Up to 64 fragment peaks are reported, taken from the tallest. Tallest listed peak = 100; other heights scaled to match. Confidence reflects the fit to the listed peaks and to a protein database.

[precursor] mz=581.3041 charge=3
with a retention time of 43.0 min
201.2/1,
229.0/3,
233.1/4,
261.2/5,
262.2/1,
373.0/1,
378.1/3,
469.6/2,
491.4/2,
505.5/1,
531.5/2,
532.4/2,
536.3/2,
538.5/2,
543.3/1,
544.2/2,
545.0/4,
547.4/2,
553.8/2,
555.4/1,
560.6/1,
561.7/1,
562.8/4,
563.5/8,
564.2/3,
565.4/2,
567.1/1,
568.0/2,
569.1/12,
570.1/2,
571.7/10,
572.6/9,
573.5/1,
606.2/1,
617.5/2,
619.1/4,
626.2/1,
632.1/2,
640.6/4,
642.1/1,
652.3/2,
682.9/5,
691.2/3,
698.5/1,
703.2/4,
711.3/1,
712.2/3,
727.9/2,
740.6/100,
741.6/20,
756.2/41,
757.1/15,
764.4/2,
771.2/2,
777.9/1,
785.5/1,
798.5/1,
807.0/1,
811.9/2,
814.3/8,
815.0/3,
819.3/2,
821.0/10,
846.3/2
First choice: LTASSPPYAYSLLGSSK, probability 0.90
Formula: C79H124N18O26
Stretches of unproven order: L1-P7, Y8-Y10, S11-L12, G14-K17
Fragment ions:
| m/z | ion |
|---|---|
| 378.1 | y4 |
| 491.4 | y5 |
| 545.0 | y10++ |
| 617.5 | b12-H2O++ |
| 682.9 | b13++ |
| 691.2 | y7 |

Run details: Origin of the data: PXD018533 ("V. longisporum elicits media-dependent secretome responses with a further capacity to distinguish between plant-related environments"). The sample under study is from Verticillium longisporum. Supernatant proteins precipitated with TCA/acetone, separated by 12% SDS-PAGE, lanes cut into ten slices, in-gel trypsin digestion; C18 PepMap nano-LC with LTQ Velos Pro MS/MS; Proteome Discoverer Sequest/Mascot search, spectral counting. Sample conditions: strain: Vl43; material: culture supernatant (exoproteome); medium: simulated xylem medium; time: 4 days in test medium after 4 days pre-culture. Digestion of the proteins employed trypsin. How were the spectra acquired? On LTQ Orbitrap Velos, using CID. Expect fragment mass errors of up to 0.5 m/z.